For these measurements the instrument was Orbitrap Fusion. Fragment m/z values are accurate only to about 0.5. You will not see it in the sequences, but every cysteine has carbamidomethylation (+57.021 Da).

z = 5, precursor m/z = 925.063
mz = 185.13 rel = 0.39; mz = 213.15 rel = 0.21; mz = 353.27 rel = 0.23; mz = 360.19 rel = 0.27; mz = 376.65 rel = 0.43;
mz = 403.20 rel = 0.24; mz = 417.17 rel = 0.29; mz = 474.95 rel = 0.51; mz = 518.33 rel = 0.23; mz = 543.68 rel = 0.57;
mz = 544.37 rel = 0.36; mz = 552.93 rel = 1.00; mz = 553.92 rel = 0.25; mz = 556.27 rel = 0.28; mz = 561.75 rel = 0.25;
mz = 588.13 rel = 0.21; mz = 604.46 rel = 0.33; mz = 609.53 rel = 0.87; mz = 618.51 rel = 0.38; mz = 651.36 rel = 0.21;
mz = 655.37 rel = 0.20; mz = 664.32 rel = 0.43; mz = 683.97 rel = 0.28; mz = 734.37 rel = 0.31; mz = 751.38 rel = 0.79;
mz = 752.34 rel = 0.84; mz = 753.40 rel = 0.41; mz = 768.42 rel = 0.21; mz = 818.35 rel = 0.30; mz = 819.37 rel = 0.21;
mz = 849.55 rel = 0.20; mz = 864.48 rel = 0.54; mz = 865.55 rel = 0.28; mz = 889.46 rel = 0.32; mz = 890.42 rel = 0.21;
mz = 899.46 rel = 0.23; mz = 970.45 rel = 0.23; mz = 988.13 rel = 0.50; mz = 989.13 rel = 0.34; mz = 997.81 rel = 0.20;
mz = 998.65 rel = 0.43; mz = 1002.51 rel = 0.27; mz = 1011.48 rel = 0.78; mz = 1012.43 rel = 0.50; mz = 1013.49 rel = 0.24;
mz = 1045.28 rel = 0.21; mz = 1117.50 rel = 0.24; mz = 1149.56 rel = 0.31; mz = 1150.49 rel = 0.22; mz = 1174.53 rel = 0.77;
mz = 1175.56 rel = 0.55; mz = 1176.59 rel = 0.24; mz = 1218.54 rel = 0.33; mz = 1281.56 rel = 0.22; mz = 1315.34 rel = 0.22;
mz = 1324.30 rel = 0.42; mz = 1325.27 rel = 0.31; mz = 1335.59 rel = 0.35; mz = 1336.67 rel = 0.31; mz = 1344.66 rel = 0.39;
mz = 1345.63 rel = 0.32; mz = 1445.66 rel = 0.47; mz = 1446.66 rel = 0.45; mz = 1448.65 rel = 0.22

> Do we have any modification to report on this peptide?
Modified: yes (a heavy SILAC label on R18 and a heavy SILAC label on R42).

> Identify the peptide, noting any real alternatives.
1. HFTGHATPVSSLMFTTIR(+10)PPNESQPFDGITGLYFLSGAVHDR(+10), 0.99

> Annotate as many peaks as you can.
185.13: y1
664.32: y6
751.38: y7
864.48: y8
1011.48: y9
1174.53: y10
588.13: y10++
1344.66: y12
1445.66: y13
988.13: y18++
651.36: b6
752.34: b7
474.95: b9++
561.75: b11++
618.51: b12++
683.97: b13++
1324.30: b24++
1315.34: b24-H2O++
376.65: b7++ or y7++
518.33: b10++ or y4-H2O
734.37: b7-H2O or y7-NH3
849.55: b16-H2O++ or b8
753.40: b7 isotope
865.55: y8 isotope
1012.43: y9 isotope
1175.56: y10 isotope
1345.63: y12 isotope
1446.66: y13 isotope